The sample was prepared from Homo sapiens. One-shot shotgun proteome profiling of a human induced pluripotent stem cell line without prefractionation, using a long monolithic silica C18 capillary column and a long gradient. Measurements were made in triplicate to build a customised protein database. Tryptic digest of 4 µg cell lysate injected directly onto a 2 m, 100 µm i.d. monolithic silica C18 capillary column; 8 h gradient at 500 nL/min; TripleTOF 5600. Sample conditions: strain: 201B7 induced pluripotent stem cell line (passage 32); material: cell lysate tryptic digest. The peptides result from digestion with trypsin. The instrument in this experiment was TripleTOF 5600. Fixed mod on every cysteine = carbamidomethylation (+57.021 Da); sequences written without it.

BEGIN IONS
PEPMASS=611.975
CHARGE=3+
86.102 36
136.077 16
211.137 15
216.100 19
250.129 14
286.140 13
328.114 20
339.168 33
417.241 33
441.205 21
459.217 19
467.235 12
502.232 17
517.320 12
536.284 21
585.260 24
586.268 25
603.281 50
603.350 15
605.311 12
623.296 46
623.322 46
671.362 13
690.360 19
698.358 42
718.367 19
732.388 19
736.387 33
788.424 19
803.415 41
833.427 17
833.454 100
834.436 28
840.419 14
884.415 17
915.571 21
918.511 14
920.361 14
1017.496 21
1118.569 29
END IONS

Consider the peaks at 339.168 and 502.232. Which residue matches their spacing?
Observed 163.064, residue mass 163.063, matched to tyrosine (Y).

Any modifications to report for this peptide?
Yes, modified as follows: cyclisation to pyroglutamate on the N-terminus.

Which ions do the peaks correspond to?
536.284 -> y4 | 623.322 -> y5 +S | 833.454 -> y7 +PI | 339.168 -> b3 +(pyro)-QLN | 502.232 -> b4 +Y | 603.281 -> b5 +T | 605.311 -> y5-H2O | 698.358 -> b6-H2O | 884.415 -> b8-H2O | 286.140 -> internal GEV | 136.077 -> imm(Y)

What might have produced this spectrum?
(pyro)-QLNYTIGEVPISFVDR
Probability: 0.99

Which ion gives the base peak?
The peak at m/z 833.454 comes from y7, that is, the last 7 residues (PISFVDR), charge 1+.

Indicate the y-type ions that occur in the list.
y4, y5 and y7.

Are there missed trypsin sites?
No, none.